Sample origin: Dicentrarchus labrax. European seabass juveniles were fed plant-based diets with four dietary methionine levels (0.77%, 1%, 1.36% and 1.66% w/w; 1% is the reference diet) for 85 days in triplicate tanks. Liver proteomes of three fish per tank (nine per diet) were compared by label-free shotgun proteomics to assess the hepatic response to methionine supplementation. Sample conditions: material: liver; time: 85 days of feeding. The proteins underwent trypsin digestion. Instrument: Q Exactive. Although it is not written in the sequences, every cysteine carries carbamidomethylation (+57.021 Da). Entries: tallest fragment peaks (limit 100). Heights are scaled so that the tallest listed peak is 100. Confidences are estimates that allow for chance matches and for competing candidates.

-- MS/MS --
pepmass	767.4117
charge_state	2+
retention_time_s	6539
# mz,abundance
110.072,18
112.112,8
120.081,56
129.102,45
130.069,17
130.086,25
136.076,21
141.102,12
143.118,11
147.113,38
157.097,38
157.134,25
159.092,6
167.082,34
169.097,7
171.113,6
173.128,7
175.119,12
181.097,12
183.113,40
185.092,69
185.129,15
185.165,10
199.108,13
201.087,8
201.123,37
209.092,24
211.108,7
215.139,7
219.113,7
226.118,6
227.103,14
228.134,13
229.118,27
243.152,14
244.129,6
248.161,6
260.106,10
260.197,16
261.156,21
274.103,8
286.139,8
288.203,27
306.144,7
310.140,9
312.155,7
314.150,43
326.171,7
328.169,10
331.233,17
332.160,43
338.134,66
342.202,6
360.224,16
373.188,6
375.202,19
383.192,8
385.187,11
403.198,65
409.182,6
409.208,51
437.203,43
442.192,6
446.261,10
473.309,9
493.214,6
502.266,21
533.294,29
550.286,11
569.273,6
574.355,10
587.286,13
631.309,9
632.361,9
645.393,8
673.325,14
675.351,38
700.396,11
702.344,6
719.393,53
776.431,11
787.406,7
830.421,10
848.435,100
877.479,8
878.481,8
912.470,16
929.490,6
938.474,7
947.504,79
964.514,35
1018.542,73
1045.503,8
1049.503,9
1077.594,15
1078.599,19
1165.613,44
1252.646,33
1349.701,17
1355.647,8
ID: IAPSFAVESVSDALK
Chance of being right: 0.99
Formula: C69H112N16O23
Calculated monoisotopic mass: 1532.8086 Da
Bonds covered: 13 of 14
Protein: Carbamoyl-phosphate synthase [ammonia], mitochondrial (cps1, A0A8C4GJF9)
Position in protein: 586-600
Precursor neutral mass: 1532.809 Da
Identified fragments:
  120.081 F immonium
  129.102 y1-H2O
  130.086 y1-NH3
  147.113 y1
  157.134 a2
  185.129 b2
  260.197 y2
  274.103 int. SDA
  306.144 int. SFA
  314.150 int. PSF-H2O
  331.233 y3
  332.160 int. PSF
  403.198 int. APSF
  446.261 y4
  502.266 int. PSFAV
  533.294 y5
  631.309 int. PSFAVE
  632.361 y6
  675.351 y13++
  719.393 y7
  830.421 y8-H2O
  848.435 y8
  929.490 y9-H2O
  947.504 y9
  1018.542 y10
  1165.613 y11
  1252.646 y12
  1349.701 y13